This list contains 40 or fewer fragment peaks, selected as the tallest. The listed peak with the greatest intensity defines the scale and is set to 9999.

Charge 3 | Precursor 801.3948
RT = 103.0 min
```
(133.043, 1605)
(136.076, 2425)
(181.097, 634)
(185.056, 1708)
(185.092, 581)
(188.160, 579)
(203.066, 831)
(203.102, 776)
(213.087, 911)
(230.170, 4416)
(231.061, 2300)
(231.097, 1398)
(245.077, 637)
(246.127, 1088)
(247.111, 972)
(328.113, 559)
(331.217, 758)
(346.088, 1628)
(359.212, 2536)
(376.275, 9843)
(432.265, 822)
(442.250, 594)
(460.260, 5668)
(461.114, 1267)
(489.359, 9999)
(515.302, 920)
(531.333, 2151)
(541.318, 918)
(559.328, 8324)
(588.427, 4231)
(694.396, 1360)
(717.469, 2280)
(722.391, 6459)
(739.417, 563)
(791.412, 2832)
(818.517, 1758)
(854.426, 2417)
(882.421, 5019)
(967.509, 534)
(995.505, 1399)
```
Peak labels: 376.28 y1, 489.36 y2, 588.43 y3, 717.47 y4, 818.52 y5, 359.21 b1, 460.26 b2, 559.33 b3, 722.39 b4, 882.42 b5, 995.51 b6, 442.25 b2-H2O, 541.32 b3-H2O, 331.22 a1, 432.27 a2, 531.33 a3, 694.40 a4, 854.43 a5, 967.51 a6, 203.07 internal N[Deamidated]D-CO, 203.10 internal ET-CO, 213.09 internal ET-H2O, 231.06 internal N[Deamidated]D, 231.10 internal ET, 245.08 internal DE, 346.09 internal N[Deamidated]DD, 461.11 internal N[Deamidated]DDD, 133.04 immonium C(cam), 136.08 immonium Y, 230.17 tag ion
Match: [TMT6plex]-ETVYC[Carbamidomethyl]LN[Deamidated]DDDETEVLK[TMT6plex] [0.85] / [TMT6plex]-ETVYC[Carbamidomethyl]LNDDDETEVLK[TMT6plex] with an M+1 precursor [0.05]
Either deamidation, or the instrument picked a heavier isotope.
PTMs: a TMT 6/10/11-plex tag on the N-terminus, carbamidomethylation on C5, deamidation on N7 and a TMT 6/10/11-plex tag on K16; Formula: C97[13C]8H166N20[15N]2O39S; Monoisotopic mass: 2401.1612 Da; Bond coverage: 11 of 15; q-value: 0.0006; Neutral mass: 2401.163 Da; Residues whose order the peaks leave open: N7-E11

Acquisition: Species of origin: Homo sapiens. The sample: strain: KKU-100; material: biliary tract cancer cells; extract: whole proteome. Digestion: trypsin. Instrument | Q Exactive.